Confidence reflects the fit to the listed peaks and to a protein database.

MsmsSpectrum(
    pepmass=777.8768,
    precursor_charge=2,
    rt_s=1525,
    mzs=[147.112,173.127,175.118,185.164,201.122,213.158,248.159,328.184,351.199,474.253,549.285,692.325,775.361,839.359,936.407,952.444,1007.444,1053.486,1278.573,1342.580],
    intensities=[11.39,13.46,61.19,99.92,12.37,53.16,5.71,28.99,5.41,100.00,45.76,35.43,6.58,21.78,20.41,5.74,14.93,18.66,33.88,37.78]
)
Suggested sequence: IVDSSTLM(+15.99)AM(+15.99)PETK (confidence 99%)
Mods: oxidation on M8 and oxidation on M10; Chemical formula: C64H111N15O25S2; Calculated mass: 1553.7317 Da; Matched intensity: 73%; Measured neutral mass: 1553.739 Da; Order not shown by the fragments: I1-V2, A9-M10, P11-E12
Ion assignments: {"147.112": "y1", "248.159": "y2", "474.253": "y4", "692.325": "y6", "839.359": "y7", "952.444": "y8", "1053.486": "y9", "1342.580": "y12", "213.158": "b2", "328.184": "b3", "775.361": "y7-64", "1278.573": "y12-64", "185.164": "a2"}

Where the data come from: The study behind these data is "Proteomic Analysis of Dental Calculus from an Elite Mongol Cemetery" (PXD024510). Conditions of this sample: organism: Homo sapiens; material: dental calculus (archaeological); extract: SP3 protein extraction, trypsin digest. Proteolysis was carried out with trypsin. Tandem mass spectra were obtained on Q Exactive.